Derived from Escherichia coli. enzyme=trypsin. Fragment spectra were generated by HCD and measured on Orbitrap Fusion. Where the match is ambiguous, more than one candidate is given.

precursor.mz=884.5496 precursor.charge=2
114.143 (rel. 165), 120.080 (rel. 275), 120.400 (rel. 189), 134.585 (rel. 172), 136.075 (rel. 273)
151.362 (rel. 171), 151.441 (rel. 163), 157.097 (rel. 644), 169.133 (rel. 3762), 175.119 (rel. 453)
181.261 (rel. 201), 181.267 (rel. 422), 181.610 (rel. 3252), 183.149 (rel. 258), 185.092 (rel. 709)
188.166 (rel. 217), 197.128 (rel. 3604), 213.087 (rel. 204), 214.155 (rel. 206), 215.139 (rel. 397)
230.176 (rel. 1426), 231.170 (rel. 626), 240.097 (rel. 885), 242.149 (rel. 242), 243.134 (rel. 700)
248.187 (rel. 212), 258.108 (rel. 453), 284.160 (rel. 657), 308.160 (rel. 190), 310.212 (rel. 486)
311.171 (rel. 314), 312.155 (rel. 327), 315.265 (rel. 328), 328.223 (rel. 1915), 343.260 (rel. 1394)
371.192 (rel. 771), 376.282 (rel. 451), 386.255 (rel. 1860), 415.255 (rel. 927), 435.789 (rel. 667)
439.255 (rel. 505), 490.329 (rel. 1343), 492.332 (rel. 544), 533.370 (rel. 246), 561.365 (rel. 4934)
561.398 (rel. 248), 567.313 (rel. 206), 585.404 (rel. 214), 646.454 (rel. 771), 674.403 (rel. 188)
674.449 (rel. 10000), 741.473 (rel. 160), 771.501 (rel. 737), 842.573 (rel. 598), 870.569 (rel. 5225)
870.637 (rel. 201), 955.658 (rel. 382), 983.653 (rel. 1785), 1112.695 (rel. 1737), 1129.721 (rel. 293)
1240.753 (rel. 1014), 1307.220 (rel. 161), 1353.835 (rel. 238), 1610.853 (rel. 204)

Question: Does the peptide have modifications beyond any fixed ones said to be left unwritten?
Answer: Yes. What should be reported: a TMT 6/10/11-plex tag on the N-terminus.

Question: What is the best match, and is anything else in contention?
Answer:
* (+229.16)-IFALPVIEQISPVL (secure)

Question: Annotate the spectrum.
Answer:
120.08 imm F
157.10 SP-CO internal
169.13 PV-CO internal
185.09 SP internal
197.13 PV internal
214.16 QI-CO internal
215.14 IE-CO internal
231.17 y2
240.10 EQ-H2O internal
242.15 QI internal
243.13 IE internal
258.11 EQ internal
284.16 SPV internal
310.21 y3-H2O
315.27 a1
328.22 y3
343.26 b1
371.19 IEQ internal
415.26 y4
439.26 PVIE internal
490.33 b2
533.37 a3
561.37 b3
567.31 PVIEQ internal
646.45 a4
674.45 b4
771.50 b5
842.57 a6
870.57 b6
955.66 a7
983.65 b7
1112.70 b8
1240.75 b9
1353.84 b10

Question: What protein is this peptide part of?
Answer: Putative glucose-6-phosphate 1-epimerase (yeaD, P39173), residues 5 to 18.

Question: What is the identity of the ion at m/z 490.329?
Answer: It is b2 at m/z 490.329: the first 2 residues (IF), charge 1+.

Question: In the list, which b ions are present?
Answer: b1, b2, b3, b4, b5, b6, b7, b8, b9 and b10.